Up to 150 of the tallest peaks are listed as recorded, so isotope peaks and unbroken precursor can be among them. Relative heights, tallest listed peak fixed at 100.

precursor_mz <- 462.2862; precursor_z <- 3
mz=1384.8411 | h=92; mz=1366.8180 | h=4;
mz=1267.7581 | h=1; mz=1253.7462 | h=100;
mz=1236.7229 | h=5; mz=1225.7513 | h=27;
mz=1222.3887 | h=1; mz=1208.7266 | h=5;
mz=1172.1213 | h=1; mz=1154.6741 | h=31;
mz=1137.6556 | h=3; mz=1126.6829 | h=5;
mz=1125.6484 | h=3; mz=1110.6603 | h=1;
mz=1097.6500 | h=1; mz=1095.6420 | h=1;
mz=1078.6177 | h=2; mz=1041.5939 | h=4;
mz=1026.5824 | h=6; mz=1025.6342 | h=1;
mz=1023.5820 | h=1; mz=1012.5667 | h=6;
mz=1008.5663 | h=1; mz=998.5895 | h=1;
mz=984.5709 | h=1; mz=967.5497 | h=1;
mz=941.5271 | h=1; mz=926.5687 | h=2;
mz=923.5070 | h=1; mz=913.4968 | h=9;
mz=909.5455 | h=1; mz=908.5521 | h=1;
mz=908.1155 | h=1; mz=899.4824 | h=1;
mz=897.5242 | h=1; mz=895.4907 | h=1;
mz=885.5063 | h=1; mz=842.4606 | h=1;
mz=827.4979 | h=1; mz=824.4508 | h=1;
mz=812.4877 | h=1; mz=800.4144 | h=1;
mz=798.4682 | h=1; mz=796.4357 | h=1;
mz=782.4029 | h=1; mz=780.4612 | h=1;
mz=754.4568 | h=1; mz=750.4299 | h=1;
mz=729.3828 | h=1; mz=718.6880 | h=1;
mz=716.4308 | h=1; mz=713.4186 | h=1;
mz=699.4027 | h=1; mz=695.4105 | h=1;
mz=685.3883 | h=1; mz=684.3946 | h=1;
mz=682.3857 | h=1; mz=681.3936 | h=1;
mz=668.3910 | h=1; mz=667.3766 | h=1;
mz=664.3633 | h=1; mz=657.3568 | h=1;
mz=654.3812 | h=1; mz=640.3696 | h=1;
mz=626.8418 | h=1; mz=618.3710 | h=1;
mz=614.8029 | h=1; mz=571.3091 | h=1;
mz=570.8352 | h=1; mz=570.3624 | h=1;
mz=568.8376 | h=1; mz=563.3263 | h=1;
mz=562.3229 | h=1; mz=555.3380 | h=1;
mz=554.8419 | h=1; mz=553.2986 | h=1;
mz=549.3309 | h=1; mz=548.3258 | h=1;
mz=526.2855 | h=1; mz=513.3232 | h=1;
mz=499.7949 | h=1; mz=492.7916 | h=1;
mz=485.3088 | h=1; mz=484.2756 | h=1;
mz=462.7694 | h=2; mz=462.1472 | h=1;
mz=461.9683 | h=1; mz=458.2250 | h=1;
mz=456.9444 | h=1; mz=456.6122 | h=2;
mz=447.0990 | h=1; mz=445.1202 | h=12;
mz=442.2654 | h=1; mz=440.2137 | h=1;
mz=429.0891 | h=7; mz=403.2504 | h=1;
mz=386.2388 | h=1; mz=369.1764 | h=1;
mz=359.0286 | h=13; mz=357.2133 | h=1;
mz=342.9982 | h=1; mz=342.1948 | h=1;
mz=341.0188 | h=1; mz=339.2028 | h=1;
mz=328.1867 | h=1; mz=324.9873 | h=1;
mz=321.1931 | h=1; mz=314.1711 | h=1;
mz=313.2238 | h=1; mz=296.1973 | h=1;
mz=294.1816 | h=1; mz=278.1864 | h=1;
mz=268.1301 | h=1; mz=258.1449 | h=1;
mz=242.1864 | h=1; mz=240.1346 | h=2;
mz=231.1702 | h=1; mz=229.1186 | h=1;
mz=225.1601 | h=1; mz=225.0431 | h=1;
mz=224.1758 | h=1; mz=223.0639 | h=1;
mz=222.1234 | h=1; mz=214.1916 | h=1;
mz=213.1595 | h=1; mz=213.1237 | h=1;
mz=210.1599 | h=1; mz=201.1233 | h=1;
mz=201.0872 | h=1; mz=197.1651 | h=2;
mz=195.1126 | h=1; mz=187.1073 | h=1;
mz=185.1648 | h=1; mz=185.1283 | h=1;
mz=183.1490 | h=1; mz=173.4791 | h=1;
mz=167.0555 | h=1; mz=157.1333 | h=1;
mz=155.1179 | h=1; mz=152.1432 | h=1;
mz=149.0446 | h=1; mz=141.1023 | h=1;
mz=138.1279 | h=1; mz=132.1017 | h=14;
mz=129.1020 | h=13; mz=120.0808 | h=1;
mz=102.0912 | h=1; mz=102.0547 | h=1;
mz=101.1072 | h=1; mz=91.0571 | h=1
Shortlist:
#1 KLAEKEKVDLVL - near certain
Mods: none
Explained intensity: 71%
Bonds covered: 10 of 11
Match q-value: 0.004
Observed mass: 1383.837 Da
Stretches of unproven order: K1-L2
Ions assigned: 101.1072 a1+; 102.0547 imm E; 132.1017 y1+; 157.1333 int LA-CO; 185.1283 int LA; 201.0872 int AE; 201.1233 int DL-CO; 213.1237 b4-NH3++; 213.1595 y2-H2O+; 214.1916 a2+; 224.1758 b2-H2O+; 225.1601 b2-NH3+; 229.1186 int DL; 231.1702 y2+; 240.1346 int EK-H2O; 242.1864 b2+; 258.1449 int EK; 296.1973 b3-NH3+; 313.2238 b3+; 314.1711 int LAE; 328.1867 int VDL; 339.2028 int EKV-H2O; 357.2133 int EKV; 386.2388 int KEK; 442.2654 b4+; 456.6122 precursor-NH3+++; 456.9444 precursor-NH3+++ isotope; 458.2250 int AEKE; 485.3088 int KEKV; 568.8376 b10-H2O++; 570.3624 b5+; 618.3710 b11-H2O++; 681.3936 b6-H2O+; 699.4027 b6+; 827.4979 b7+; 908.5521 b8-H2O+; 926.5687 b8+; 1023.5820 b9-H2O+; 1041.5939 b9+; 1125.6484 y10-H2O+; 1126.6829 a10+; 1137.6556 b10-NH3+; 1154.6741 b10+; 1225.7513 a11+; 1236.7229 b11-NH3+; 1253.7462 b11+; 1384.8411 precursor+

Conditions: Organism(s): Homo sapiens. The sample: run type: fraction series; strain: SK-N-MC expressing HLA-A*02:01; material: cells; health: Ewing sarcoma; treatment: untreated; extract: HLA class I peptides (bb7.2 immunoprecipitation); fraction: 2. Peptides analyzed as is, no protease digest. Recorded on Orbitrap Fusion.